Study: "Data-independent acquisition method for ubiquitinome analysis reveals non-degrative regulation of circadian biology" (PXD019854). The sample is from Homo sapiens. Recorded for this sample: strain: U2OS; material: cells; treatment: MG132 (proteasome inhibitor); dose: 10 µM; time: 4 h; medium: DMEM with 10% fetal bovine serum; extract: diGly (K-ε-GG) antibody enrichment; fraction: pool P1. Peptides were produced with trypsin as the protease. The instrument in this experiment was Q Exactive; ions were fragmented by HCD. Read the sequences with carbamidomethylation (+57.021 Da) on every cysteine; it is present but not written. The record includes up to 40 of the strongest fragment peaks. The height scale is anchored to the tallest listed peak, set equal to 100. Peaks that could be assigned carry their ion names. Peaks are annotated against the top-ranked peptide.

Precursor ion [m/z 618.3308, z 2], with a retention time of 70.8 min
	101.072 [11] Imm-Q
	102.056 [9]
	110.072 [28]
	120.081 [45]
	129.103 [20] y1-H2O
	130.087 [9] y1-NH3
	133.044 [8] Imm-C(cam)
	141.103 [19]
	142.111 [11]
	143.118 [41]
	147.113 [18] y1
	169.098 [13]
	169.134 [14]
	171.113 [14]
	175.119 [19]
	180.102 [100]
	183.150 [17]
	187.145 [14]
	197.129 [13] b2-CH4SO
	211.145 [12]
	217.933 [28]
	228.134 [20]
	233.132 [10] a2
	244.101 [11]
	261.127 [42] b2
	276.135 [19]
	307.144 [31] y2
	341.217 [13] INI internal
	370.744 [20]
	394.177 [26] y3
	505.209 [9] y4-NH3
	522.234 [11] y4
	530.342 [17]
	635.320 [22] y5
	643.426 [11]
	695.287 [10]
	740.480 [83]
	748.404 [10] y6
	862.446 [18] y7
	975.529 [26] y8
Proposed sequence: IM[+15.9949]INILQSCK [almost certain]
Mods: oxidation on M2; Monoisotopic mass: 1234.6414 Da; Intensity explained: 34%; Bond coverage: 8 of 9; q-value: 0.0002; Organism: Homo sapiens; Precursor neutral mass: 1234.647 Da; Order taken from the database: I1-M2